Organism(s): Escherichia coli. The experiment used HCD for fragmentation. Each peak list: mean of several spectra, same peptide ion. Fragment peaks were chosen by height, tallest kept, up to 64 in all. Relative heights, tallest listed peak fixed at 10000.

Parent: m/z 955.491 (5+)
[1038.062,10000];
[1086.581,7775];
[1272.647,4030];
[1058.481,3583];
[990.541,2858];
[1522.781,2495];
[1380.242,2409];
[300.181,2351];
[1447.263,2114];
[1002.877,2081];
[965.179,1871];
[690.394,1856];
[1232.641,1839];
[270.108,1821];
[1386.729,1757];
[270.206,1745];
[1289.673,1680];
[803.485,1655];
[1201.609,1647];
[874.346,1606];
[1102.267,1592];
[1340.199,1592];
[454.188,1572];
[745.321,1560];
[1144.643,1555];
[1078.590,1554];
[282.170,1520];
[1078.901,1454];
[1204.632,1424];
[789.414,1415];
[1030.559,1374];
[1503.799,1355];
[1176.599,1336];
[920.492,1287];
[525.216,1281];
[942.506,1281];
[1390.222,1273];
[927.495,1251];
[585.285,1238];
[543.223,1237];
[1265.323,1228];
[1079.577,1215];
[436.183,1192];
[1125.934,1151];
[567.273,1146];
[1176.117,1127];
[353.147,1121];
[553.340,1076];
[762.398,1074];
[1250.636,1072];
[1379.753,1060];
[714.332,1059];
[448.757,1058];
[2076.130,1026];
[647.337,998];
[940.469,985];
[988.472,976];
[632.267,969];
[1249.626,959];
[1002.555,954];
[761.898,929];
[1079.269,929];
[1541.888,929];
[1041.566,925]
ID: TSGSAGLDLRAC[+57.0215]LN[+0.9840]DAVELAPGDTTLVPTGLAIHIADPSLAAMMLPR
Chance of being right: 60%
Other contenders: none of these (confidence 40%)
Fragment assignments: 647.337 [y5] | 789.414 [y7] | 1086.581 [y10] | 1201.609 [y11] | 1272.647 [y12] | 1522.781 [y14] | 761.898 [y14^2] | 1038.062 [y20^2] | 1078.590 [y21-H2O^2] | 270.108 [internal PGD] | 553.340 [internal PTGLAI] | 585.285 [internal PGDTTL] | 762.398 [y14^2+i]